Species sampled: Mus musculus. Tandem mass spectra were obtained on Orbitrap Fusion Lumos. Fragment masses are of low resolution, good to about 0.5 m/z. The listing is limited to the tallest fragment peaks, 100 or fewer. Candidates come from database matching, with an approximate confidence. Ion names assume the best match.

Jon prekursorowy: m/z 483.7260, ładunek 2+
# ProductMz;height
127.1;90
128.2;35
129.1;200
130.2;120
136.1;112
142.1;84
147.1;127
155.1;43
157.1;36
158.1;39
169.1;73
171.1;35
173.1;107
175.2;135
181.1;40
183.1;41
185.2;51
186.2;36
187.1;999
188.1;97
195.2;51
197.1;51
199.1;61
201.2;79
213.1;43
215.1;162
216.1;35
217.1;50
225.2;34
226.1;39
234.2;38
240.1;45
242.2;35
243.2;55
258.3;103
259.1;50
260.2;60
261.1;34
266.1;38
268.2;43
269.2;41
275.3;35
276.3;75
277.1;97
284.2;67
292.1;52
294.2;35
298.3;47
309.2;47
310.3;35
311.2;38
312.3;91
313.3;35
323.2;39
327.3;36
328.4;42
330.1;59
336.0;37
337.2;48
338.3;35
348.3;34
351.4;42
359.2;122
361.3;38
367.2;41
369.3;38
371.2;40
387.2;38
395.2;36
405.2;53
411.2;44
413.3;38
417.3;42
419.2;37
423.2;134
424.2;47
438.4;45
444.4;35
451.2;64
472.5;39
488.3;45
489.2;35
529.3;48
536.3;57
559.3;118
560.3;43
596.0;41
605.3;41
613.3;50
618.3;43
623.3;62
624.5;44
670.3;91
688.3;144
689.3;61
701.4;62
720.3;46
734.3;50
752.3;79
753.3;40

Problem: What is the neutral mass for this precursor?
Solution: 965.437 Da, where the mass equals 2 times (m/z − 1.00728).

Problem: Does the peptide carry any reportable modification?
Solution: Yes. Present: oxidation on M6.

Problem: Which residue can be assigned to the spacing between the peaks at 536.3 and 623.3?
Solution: The separation is 87.0, consistent with serine (S) at residue mass 87.0.

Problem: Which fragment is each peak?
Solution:
y1-H2O: 129.1
y1: 147.1
a2: 187.1
b2: 215.1
y2-H2O: 258.3
y2: 276.3
y5++: 312.3
y3-H2O: 405.2
y3: 423.2
y3 M+1: 424.2
y4: 536.3
y5-H2O: 605.3
y5: 623.3

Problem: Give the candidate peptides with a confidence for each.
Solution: DVESLM[Oxidation]EK (secure, 99%)

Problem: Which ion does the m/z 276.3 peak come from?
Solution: You are looking at y2 at m/z 276.3, which corresponds to the last 2 residues (EK), charge 1+.

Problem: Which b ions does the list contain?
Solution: b2.

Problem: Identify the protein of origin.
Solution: Coiled-coil domain-containing protein 91 (Ccdc91, Q9D8L5), residues 159 to 166.